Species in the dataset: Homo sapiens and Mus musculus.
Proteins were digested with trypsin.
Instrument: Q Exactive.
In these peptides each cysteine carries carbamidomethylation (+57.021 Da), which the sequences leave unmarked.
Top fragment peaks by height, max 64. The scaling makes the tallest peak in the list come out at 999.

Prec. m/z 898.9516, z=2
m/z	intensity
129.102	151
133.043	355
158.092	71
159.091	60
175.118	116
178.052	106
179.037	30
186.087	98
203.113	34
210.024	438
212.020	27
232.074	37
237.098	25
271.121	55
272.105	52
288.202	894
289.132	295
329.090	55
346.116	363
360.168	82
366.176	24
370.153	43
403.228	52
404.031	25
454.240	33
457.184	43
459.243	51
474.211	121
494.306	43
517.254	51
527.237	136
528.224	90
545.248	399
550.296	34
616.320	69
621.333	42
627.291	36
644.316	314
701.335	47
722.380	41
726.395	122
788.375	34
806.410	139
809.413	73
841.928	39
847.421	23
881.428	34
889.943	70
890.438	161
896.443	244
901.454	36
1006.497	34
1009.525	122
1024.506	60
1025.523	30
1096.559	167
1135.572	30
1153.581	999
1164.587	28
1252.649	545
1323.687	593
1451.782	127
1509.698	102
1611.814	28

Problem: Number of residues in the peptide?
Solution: The peptide is 17 residues long.

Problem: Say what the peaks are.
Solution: 175.118 = y1 +R | 288.202 = y2 +I | 403.228 = y3 +D | 550.296 = y4 +F | 621.333 = y5 +A | 722.380 = y6 +T | 809.413 = y7 +S | 896.443 = y8 +S | 1009.525 = y9 +I | 1096.559 = y10 +S | 1153.581 = y11 +G | 1252.649 = y12 +V | 1323.687 = y13 +A | 1451.782 = y14 +K | 726.395 = y14++ | 1611.814 = y15 +C | 806.410 = y15++ | 841.928 = y16++ +A | 186.087 = b2 +NA | 346.116 = b3 +C | 474.211 = b4 +K | 545.248 = b5 +A | 644.316 = b6 +V | 701.335 = b7 +G | 788.375 = b8 +S | 901.454 = b9 +I | 1509.698 = b15 | 1135.572 = y11-H2O | 329.090 = b3-NH3 | 457.184 = b4-NH3 | 527.237 = b5-H2O | 528.224 = b5-NH3 | 627.291 = b6-NH3 | 158.092 = a2 | 517.254 = a5 | 616.320 = a6 | 889.943 = precursor-H2O++ | 890.438 = precursor-NH3++ | 232.074 = int. AC | 289.132 = int. CK | 360.168 = int. ACK | 133.043 = imm C(cam)

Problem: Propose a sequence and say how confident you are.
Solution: {"NACKAVGSISSTAFDIR": "99%"}